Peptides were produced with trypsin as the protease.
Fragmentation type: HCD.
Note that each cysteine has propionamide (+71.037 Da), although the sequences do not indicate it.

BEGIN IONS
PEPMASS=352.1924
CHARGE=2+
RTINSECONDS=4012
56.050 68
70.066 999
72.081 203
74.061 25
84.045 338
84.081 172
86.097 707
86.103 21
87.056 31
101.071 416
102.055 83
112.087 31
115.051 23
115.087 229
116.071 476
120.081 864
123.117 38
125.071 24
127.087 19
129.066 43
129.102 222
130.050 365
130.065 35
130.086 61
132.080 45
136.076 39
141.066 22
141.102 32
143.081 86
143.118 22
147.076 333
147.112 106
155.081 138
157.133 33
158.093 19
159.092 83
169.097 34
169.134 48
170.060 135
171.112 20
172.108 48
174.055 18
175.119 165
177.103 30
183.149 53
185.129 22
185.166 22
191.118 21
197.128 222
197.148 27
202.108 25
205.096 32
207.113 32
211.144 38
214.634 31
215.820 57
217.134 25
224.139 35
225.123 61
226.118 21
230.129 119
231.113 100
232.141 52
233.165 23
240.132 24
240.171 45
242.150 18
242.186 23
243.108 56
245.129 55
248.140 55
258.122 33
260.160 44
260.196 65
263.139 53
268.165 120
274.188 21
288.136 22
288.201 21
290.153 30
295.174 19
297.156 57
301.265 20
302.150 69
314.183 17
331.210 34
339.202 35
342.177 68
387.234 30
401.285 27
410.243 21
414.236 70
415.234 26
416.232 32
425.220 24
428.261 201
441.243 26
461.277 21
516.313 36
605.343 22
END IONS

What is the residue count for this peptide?
Residue count: 7.

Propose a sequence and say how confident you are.
GGQVVFP (confidence 0.90)

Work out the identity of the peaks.
| m/z | ion |
|---|---|
| 70.066 | imm. P |
| 72.081 | imm. V |
| 84.045 | imm. Q-NH3 |
| 87.056 | a2 |
| 101.071 | imm. Q |
| 115.051 | b2 |
| 116.071 | y1 |
| 120.081 | imm. F |
| 243.108 | b3 |
| 245.129 | y2-H2O |
| 263.139 | y2 |
| 314.183 | a4 |
| 342.177 | b4 |
| 441.243 | b5 |
| 461.277 | y4 |

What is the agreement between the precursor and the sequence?
We calculate m/z 352.1923, so the error is +0.2 ppm.